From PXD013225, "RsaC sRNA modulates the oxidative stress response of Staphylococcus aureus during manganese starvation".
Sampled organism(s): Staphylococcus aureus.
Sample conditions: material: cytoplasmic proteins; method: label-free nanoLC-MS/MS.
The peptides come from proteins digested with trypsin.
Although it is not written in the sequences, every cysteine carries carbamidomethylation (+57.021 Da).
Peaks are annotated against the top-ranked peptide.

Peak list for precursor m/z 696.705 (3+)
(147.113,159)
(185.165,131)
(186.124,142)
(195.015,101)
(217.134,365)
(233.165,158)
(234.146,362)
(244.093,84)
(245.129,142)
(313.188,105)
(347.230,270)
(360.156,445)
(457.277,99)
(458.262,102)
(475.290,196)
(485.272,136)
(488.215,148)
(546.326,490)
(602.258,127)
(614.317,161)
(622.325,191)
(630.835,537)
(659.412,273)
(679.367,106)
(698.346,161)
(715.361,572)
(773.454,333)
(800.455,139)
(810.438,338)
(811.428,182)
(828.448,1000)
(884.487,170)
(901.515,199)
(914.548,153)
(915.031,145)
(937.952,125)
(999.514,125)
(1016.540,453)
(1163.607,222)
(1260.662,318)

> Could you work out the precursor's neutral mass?
From (m/z − 1.00728) × 3 we get 2087.093 Da.

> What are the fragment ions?
147.113 y1+ +K
234.146 y2+ +S
347.230 y3+ +L
475.290 y4+ +Q
546.326 y5+ +A
659.412 y6+ +L
773.454 y7+ +N
901.515 y8+ +Q
1016.540 y9+ +D
1163.607 y10+ +F
1260.662 y11+ +P
630.835 y11++
485.272 b4+
614.317 b5+ +E
715.361 b6+ +T
828.448 b7+ +L
457.277 y4-H2O+
458.262 y4-NH3+
884.487 y8-NH3+
999.514 y9-NH3+
622.325 y11-NH3++
810.438 b7-H2O+
811.428 b7-NH3+
800.455 a7+
217.134 internal PF-CO
244.093 internal NE
245.129 internal PF
313.188 internal LAQ
360.156 internal PFD
488.215 internal PFDQ
602.258 internal PFDQN

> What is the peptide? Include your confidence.
KNEIETLPFDQNLAQLSK
P(correct): 0.99
Not ruled out: -

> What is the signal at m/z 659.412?
m/z 659.412 = y6+; the last 6 residues (LAQLSK), charge 1+.

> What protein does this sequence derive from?
Septation ring formation regulator EzrA (ezrA, P64002), residues 38 to 55.

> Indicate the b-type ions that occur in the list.
b4, b5, b6 and b7.

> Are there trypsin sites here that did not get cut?
Number missed: 1, directly after K1.